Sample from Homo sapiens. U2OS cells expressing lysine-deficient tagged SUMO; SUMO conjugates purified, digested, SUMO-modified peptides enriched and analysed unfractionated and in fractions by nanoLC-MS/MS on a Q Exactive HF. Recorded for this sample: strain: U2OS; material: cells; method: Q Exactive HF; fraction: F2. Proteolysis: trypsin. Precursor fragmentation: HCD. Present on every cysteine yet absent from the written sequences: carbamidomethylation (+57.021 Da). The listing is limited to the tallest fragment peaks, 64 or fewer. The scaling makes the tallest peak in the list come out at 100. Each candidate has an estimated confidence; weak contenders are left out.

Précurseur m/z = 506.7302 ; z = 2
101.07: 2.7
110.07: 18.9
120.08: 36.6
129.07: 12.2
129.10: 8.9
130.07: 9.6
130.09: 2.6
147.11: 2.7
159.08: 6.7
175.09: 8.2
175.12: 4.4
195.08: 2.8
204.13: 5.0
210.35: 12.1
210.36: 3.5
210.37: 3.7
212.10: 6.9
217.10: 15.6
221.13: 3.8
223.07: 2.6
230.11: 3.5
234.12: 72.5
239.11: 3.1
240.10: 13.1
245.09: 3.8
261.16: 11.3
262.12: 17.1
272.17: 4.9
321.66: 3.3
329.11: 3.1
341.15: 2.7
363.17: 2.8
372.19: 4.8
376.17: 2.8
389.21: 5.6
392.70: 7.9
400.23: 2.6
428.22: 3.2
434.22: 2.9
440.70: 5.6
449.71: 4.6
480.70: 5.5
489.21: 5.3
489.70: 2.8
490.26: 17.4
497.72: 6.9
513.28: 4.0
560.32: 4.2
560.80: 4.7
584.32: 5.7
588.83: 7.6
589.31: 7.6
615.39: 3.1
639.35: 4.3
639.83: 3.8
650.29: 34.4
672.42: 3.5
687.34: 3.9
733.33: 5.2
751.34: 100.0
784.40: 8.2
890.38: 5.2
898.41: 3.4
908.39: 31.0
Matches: {"NFTCTQGGK": "confident"}
Modified residues: only the fixed ones | Elemental formula: C41H65N13O15S | Theoretical neutral mass: 1011.4444 Da | Precursor error: +1.4 ppm | From protein: Zinc finger protein 749 (ZNF749, O43361) | Measured neutral mass: 1011.446 Da | Residues the ladder does not order: none
Peak labels:
imm(Q): 101.07
imm(F): 120.08
y1-H2O+: 129.10
y1-NH3+: 130.09
y1+: 147.11
y2+: 204.13
internal TQ-H2O: 212.10
internal TQ: 230.11
a2+: 234.12
b2-NH3+: 245.09
y3+: 261.16
b2+: 262.12
b3+: 363.17
y4-NH3+: 372.19
y7++: 376.17
y4+: 389.21
y8-H2O++: 440.70
y8++: 449.71
y5+: 490.26
p-H2O++: 497.72
y6+: 650.29
y7-H2O+: 733.33
y7+: 751.34
y8+: 898.41